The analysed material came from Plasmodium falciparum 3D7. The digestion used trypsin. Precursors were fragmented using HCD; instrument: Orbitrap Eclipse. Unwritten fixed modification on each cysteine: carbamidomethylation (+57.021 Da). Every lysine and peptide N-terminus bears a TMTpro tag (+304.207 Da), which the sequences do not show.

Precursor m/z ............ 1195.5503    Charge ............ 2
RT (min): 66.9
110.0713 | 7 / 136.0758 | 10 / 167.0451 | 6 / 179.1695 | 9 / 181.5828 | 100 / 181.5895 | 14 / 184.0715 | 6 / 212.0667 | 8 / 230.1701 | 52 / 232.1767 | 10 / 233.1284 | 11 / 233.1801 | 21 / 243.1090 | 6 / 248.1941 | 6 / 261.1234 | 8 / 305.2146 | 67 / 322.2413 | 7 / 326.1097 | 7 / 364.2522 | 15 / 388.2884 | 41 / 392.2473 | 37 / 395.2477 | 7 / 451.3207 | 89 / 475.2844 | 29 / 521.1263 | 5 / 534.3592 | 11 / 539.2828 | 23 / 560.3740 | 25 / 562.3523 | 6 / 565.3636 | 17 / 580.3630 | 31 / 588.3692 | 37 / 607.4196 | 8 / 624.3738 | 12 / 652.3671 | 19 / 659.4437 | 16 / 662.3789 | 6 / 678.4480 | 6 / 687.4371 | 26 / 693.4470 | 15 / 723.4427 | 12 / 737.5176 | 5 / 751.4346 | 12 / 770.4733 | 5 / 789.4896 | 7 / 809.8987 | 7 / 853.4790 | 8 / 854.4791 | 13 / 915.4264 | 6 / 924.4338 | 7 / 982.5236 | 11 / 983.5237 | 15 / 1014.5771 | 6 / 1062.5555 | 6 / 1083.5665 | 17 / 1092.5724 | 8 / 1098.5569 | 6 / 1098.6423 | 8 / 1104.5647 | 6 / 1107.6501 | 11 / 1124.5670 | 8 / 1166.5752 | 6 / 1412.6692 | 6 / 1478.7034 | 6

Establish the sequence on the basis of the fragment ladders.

The precursor, m/z 1195.5503 with charge state 2+, has neutral mass 2389.086 Da.

y series, read from the C-terminus, starting from water plus a proton (19.018):
y1 451.3207: +432.3029 = K(+304.21)
y2 580.3630: +129.0423 = E
y3 693.4470: +113.0840 = L/I
y4 853.4790: +160.0320 = C(+57.02)
y5 982.5236: +129.0446 = E
Taking the last y ion from MH+ leaves 1407.57 = residues not identified by this step

b ladder, read from the N-terminal end, beginning with a proton (1.007):
b1 392.2473: +391.2400 = S with the terminal +304.21
b2 539.2828: +147.0355 = M(+15.99)
b3 652.3671: +113.0843 = L/I
b4 751.4346: +99.0675 = V

b 751.4346 plus y 982.5236 differs from the neutral mass plus two protons by 657.14 = residues not identified by this step

Combined: SM[Oxidation]LV(657.14 Da)ECLEK. These steps give only the mass of each gap. L stands for leucine or isoleucine, which have the same mass.

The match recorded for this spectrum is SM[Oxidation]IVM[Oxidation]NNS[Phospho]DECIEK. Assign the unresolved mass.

M[Oxidation]NNS[Phospho]D weighs 657.147, for the gap of 657.14.
Total: 2389.086 Da calculated, 2389.086 Da from the precursor.

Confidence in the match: 99%
Matched peaks: y(1) 451.3207, y(2) 580.3630, y(3) 693.4470, y(4) 853.4790, y(5) 982.5236, b(1) 392.2473, b(2) 539.2828, b(3) 652.3671, b(4) 751.4346, y(2)-H2O 562.3523, y(7)-H3PO4 1166.5752, b(2)-CH4SO 475.2844, b(3)-CH4SO 588.3692, b(4)-CH4SO 687.4371, b(7)-CH4SO 1062.5555, a(1) 364.2522, a(3) 624.3738, a(4) 723.4427, whole tag 305.2146